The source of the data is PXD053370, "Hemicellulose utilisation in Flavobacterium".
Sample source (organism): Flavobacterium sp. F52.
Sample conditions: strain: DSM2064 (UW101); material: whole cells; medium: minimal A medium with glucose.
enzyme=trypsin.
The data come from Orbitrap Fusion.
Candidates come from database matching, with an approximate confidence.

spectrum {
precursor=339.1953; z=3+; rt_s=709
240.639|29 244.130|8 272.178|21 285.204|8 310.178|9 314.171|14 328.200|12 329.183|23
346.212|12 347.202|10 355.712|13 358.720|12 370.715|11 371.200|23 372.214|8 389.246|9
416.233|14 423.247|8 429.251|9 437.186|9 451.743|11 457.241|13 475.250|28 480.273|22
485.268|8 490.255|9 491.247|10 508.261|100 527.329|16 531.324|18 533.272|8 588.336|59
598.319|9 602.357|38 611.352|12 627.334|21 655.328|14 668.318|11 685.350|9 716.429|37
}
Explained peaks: 328.200: y3-H2O, 329.183: y3-NH3, 346.212: y3, 358.720: y6²⁺, 416.233: y7²⁺, 451.743: y8²⁺, 457.241: y4-H2O, 475.250: y4, 588.336: y5, 716.429: y6
Proposed sequence: IADKIEQAK, 0.99
Cleavages seen: 6 of 8
Stretches of unproven order: Q7-K9